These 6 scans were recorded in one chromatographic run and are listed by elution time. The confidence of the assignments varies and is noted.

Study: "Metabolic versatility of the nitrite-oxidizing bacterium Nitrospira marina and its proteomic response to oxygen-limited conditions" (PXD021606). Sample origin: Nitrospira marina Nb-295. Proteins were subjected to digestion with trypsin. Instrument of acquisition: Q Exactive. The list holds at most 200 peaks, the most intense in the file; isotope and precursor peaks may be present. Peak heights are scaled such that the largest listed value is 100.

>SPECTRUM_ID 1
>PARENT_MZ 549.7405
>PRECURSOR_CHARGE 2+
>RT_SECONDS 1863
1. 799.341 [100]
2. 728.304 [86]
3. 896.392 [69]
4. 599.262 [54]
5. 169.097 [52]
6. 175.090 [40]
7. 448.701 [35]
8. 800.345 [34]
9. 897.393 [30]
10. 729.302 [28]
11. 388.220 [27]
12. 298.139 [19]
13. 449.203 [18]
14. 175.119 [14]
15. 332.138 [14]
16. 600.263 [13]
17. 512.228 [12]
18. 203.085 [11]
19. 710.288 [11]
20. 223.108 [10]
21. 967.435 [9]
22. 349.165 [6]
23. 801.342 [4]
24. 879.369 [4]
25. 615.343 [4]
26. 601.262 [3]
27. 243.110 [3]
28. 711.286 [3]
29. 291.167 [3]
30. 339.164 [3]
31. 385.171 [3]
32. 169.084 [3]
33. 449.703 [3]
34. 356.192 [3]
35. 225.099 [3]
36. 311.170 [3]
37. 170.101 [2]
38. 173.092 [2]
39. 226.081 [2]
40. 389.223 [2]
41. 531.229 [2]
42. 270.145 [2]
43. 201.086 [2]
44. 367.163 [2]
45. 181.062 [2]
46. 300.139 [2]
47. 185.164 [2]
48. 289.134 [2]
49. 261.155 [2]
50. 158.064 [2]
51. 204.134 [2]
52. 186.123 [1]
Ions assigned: 799.341: y6 | 728.304: y5 | 896.392: y7 | 599.262: y4 | 169.097: int(AP) | 175.090: a2 | 448.701: y7++ | 800.345: y6 isotope | 897.393: y7 isotope | 729.302: y5 isotope | 298.139: int(PAE) | 449.203: y7++ isotope | 175.119: y1 | 332.138: y2-NH3 | 600.263: y4 isotope | 512.228: y3 | 203.085: b2 | 710.288: y5-H2O | 967.435: y8 | 349.165: y2 | 801.342: y6 2nd isotope | 879.369: y7-NH3 | 601.262: y4 2nd isotope | 711.286: y5-H2O isotope | 385.171: int(PAES) | 449.703: y7++ 2nd isotope | 170.101: int(AP) isotope | 173.092: int(AE-CO) | 201.086: int(AE) | 300.139: b3
Call: MAPAESYC[Propionamide]R
Probability: 0.90
Alternative assignments: -
Modifications: propionamide on C8
Monoisotopic mass: 1097.4634 Da
Matched intensity: 89%
Bonds covered: 8 of 8
Measured neutral mass: 1097.466 Da

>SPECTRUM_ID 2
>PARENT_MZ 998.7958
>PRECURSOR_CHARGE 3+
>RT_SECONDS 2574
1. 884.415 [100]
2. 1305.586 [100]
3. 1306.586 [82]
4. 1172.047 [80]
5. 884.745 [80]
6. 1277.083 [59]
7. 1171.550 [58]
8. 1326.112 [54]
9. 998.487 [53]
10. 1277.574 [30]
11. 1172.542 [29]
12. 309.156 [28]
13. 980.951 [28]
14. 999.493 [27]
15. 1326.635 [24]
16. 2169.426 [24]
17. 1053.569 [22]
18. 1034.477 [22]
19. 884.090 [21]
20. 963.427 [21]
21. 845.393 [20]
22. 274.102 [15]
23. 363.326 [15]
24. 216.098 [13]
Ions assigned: 1305.586: y12 | 1306.586: y12 isotope | 963.427: b9 | 845.393: b16++
Call: AFDPRTMGSVPNVGLM[Oxidation]AQAAEEYGSHDK
Probability: 0.35
Alternative assignments: AFDPRTM[Oxidation]GSVPNVGLMAQAAEEYGSHDK [0.10]; AFDPRTMGSVP[Oxidation]NVGLMAQAAEEYGSHDK [0.05]
The site of the modification is ambiguous.
Measured neutral mass: 2993.366 Da

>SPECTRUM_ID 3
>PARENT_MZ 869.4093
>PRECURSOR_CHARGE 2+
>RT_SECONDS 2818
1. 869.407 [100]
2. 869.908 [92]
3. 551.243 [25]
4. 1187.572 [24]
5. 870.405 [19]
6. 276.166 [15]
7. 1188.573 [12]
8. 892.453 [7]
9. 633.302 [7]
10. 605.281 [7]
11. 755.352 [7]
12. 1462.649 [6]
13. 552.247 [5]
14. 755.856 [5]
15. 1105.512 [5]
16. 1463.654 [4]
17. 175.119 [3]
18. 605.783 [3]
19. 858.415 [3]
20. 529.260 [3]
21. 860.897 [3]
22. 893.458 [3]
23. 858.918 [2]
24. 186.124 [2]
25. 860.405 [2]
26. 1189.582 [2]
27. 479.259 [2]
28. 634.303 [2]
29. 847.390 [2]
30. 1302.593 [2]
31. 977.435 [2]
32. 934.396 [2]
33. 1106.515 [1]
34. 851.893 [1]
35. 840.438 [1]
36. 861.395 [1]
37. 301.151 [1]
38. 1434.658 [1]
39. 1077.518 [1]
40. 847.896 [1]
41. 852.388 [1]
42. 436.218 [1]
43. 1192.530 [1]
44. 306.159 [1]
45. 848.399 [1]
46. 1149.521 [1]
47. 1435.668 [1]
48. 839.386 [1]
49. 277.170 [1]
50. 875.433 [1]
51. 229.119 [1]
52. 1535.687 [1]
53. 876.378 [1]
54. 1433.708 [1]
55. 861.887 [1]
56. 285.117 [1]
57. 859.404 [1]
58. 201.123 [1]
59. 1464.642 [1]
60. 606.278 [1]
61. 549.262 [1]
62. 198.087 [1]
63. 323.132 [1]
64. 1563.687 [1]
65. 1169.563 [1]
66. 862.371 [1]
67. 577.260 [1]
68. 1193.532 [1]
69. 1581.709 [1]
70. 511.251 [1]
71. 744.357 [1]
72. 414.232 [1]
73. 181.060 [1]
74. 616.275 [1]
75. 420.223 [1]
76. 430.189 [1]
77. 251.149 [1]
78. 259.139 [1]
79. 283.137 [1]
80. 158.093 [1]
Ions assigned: no assignments
Call: no reliable match
Measured neutral mass: 1736.804 Da

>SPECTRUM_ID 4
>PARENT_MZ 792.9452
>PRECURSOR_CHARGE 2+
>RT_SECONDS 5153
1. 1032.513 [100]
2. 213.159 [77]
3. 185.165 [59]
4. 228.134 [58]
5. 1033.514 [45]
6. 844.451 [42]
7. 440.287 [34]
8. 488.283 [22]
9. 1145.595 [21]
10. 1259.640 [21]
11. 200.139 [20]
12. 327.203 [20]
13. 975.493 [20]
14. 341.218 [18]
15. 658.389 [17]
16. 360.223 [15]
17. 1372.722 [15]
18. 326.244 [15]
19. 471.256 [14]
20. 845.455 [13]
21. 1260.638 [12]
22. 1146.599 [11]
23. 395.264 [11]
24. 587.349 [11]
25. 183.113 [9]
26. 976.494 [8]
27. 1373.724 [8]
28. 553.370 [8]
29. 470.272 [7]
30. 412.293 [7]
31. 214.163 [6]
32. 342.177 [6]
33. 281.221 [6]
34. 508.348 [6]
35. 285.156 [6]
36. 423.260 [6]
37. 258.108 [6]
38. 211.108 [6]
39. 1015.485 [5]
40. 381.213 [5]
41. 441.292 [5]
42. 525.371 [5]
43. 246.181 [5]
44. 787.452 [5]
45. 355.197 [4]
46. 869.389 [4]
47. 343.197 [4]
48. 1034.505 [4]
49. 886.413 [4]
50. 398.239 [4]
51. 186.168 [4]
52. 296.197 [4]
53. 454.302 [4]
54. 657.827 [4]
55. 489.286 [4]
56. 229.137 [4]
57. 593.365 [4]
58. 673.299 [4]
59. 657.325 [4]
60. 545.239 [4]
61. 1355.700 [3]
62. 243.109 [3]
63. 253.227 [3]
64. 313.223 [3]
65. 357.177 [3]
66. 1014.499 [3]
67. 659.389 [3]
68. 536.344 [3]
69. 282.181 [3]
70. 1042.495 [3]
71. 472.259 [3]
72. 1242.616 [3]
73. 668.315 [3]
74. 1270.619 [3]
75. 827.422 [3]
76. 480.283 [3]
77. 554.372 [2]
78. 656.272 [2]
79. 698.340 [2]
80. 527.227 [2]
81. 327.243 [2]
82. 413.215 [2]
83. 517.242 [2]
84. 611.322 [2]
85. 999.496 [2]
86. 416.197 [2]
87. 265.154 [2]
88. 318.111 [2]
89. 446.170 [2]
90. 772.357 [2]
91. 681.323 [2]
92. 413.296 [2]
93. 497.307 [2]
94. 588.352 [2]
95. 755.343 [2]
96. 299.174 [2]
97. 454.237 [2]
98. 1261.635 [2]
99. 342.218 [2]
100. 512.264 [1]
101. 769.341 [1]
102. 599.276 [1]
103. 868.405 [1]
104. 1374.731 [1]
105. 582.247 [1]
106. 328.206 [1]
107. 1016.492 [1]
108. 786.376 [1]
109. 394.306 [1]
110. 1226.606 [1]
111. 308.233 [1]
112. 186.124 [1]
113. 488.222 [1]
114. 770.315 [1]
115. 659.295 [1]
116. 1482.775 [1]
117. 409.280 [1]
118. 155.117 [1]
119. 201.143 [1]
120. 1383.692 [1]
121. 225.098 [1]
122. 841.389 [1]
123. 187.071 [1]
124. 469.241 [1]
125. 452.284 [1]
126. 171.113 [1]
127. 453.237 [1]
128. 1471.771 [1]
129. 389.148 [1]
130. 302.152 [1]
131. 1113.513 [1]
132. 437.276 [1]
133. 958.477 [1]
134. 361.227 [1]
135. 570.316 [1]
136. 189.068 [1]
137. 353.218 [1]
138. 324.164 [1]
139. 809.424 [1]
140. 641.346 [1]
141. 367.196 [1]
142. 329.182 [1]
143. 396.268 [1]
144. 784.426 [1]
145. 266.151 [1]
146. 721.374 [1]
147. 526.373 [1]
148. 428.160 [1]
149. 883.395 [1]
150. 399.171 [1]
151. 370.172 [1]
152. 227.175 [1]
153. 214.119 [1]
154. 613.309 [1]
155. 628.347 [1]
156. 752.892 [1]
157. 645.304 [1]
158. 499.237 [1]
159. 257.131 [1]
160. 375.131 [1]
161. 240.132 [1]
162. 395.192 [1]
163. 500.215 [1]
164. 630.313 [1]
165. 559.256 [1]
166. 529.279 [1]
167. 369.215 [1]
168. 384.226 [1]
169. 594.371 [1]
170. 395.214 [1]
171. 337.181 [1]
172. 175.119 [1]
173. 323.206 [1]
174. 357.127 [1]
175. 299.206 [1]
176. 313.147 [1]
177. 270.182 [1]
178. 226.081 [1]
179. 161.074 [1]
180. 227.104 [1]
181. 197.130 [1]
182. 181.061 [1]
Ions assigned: 213.159: b2 | 185.165: a2 | 440.287: b4 | 488.283: y4 | 1145.595: y11 | 1259.640: y12 | 327.203: int(VLN) | 360.223: y3 | 1372.722: y13 | 326.244: b3 | 471.256: y4-NH3 | 1260.638: y12 isotope | 1146.599: y11 isotope | 1373.724: y13 isotope | 470.272: y4-H2O | 412.293: a4 | 214.163: b2 isotope | 342.177: int(QNV) | 423.260: b4-NH3 | 258.108: int(GEA) | 441.292: b4 isotope | 246.181: y2 | 343.197: y3-NH3 | 186.168: a2 isotope | 489.286: y4 isotope | 1355.700: y13-NH3 | 472.259: y4-NH3 isotope | 1242.616: y12-NH3 | 327.243: b3 isotope | 318.111: int(MGE) | 413.296: a4 isotope | 1261.635: y12 2nd isotope | 1374.731: y13 2nd isotope | 328.206: int(VLN) isotope | 308.233: b3-H2O | 389.148: int(MGEA) | 361.227: y3 isotope | 375.131: int(GMGE) | 384.226: int(LNVG)
Call: IVLNVGMGEAIQNVK
Probability: 0.90
Alternative assignments: -
Modifications: none
Monoisotopic mass: 1583.8705 Da
Matched intensity: 41%
Bonds covered: 6 of 14
Source protein: Large ribosomal subunit protein uL5 (rplE, A0ABM8R853)
Measured neutral mass: 1583.876 Da

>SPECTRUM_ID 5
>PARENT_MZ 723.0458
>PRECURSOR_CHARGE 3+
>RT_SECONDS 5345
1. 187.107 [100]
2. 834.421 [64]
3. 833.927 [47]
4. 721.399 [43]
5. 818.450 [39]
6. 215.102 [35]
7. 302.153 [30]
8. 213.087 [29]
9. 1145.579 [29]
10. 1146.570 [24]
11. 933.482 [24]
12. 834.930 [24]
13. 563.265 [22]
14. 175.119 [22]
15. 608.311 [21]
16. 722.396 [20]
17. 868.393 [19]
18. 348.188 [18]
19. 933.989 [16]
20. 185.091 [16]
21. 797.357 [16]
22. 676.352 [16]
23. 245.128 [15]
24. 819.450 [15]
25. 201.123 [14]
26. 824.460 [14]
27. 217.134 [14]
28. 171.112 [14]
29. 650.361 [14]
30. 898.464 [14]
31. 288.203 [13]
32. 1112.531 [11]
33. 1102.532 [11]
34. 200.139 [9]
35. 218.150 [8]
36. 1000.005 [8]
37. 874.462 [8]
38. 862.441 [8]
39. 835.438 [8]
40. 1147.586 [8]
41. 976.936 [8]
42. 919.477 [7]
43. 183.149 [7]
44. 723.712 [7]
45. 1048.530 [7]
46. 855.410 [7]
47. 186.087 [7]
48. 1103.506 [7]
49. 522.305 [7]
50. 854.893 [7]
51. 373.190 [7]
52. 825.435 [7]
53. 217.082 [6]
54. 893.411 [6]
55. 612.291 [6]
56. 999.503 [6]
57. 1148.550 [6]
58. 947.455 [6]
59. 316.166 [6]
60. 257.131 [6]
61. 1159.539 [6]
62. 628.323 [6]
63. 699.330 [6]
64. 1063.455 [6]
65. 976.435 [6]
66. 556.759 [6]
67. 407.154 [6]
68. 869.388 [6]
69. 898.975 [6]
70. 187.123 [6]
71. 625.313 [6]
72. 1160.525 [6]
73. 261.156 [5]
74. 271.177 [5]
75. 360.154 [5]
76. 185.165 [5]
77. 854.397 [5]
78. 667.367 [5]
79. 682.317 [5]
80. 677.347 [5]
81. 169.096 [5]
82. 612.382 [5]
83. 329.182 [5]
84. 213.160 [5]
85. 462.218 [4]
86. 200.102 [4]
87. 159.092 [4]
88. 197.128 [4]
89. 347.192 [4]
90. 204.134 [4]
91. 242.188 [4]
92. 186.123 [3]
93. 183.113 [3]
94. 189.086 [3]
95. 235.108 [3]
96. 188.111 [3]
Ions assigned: 833.927: y15++ | 721.399: y6 | 818.450: y7 | 302.153: b3 | 933.482: y17++ | 175.119: y1 | 608.311: y5 | 722.396: y6 isotope | 933.989: y17++ isotope | 819.450: y7 isotope | 171.112: b2 | 1048.530: y9 | 373.190: b4 | 893.411: b9 | 316.166: int(LMA) | 667.367: b7-H2O
Call: GLMAKPSGEIIETPITANFR with a sodium ion in place of a proton (+21.982 Da) (unlocalised)
Probability: 0.90
Alternative assignments: -
Measured neutral mass: 2166.116 Da

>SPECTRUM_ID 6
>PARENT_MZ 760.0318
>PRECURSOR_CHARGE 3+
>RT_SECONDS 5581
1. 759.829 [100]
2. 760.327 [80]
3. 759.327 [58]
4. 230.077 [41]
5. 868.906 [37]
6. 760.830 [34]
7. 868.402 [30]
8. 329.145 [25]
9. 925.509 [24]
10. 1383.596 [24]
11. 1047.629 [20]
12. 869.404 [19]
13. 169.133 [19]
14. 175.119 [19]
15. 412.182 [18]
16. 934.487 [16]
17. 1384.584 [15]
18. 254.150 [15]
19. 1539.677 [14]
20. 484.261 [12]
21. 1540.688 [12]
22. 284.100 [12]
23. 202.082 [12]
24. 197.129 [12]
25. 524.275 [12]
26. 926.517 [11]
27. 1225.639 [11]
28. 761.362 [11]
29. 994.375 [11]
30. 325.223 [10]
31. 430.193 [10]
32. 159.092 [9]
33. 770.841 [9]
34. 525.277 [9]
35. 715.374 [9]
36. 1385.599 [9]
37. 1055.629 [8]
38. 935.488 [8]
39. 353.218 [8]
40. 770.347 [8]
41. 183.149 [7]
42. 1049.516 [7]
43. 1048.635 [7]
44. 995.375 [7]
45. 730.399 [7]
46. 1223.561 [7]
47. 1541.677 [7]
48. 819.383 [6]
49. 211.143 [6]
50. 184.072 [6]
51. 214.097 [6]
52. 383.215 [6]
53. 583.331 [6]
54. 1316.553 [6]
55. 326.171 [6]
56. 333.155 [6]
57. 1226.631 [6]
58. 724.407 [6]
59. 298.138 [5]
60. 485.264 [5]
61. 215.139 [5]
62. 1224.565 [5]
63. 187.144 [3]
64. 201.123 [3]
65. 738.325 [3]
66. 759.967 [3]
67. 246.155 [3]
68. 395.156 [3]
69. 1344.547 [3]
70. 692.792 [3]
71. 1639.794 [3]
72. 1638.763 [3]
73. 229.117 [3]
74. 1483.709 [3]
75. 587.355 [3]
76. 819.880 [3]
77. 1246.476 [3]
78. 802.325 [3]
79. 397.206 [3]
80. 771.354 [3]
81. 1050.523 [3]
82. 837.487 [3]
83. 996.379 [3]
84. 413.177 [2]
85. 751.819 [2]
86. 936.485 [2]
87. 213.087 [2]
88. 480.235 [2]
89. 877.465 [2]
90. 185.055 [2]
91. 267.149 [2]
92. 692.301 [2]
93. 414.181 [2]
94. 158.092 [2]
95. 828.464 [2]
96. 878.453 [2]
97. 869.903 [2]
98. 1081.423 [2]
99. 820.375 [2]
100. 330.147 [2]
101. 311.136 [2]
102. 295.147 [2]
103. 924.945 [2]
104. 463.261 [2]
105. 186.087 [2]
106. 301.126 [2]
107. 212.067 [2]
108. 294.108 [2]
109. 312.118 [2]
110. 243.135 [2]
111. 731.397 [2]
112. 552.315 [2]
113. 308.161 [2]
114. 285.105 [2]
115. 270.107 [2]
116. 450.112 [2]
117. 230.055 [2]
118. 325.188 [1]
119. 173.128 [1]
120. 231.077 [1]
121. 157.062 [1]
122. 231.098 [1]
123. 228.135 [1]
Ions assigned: 230.077: b2 | 868.906: y15++ isotope | 868.402: y15++ | 329.145: b3 | 1383.596: y11 | 869.404: y15++ 2nd isotope | 169.133: int(PV-CO) | 175.119: y1 | 412.182: b4-H2O | 934.487: y8 | 254.150: int(PVG) | 1539.677: y13 | 484.261: y4 | 1540.688: y13 isotope | 202.082: a2 | 197.129: int(PV) | 430.193: b4 | 935.488: y8 isotope | 353.218: int(PVGV) | 770.347: y13++ | 183.149: int(LP-CO) | 1049.516: y9 | 730.399: y6 | 1223.561: y10 | 211.143: int(LP) | 383.215: y3 | 583.331: y5 | 485.264: y4 isotope | 215.139: int(TL) | 1224.565: y10 isotope | 187.144: int(TL-CO) | 201.123: int(VT) | 246.155: y2 | 1638.763: y14 | 1050.523: y9 isotope | 936.485: y8 2nd isotope | 877.465: y7 | 692.301: y11++ | 158.092: y1-NH3 | 878.453: b9-NH3 | 869.903: y15++ 3rd isotope | 330.147: b3 isotope | 311.136: b3-H2O | 924.945: y16++ | 212.067: b2-H2O | 312.118: b3-NH3 | 731.397: y6 isotope | 450.112: int(C[Carbamidomethyl]C[Propionamide]D) | 173.128: int(VT-CO)
Call: NDVTLPVGVC[Carbamidomethyl]C[Propionamide]DGFFVTHAR
Probability: 0.90
Alternative assignments: -
Modifications: carbamidomethylation on C10 and propionamide on C11
Monoisotopic mass: 2277.0671 Da
Matched intensity: 42%
Bonds covered: 17 of 19
Measured neutral mass: 2277.074 Da